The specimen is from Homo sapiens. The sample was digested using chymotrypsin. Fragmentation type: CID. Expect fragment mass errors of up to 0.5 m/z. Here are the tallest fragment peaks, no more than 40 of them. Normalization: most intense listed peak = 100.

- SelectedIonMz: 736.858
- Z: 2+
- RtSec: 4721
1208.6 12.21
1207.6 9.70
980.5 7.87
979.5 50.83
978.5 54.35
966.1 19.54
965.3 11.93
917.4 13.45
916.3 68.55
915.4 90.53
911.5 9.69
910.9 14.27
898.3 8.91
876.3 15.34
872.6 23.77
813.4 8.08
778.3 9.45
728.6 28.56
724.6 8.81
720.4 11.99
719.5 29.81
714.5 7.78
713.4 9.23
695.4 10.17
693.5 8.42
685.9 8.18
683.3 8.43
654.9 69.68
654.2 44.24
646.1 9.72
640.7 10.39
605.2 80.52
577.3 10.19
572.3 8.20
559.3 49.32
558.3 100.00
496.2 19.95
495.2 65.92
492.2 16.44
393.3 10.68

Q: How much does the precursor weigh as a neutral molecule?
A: 1471.701 Da; that is (m/z − 1.00728) times 2.

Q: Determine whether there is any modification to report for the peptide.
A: No.

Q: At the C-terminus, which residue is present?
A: F, phenylalanine.

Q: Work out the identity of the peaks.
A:
mz,ion
495.2,b4
496.2,b4 isotope
558.3,y5
559.3,y5 isotope
695.4,y6
778.3,b6
898.3,b7-NH3
915.4,b7
978.5,y8
1207.6,y10
1208.6,b10

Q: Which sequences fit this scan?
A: HQNDPWHPPVVF
Assignment confidence: 99%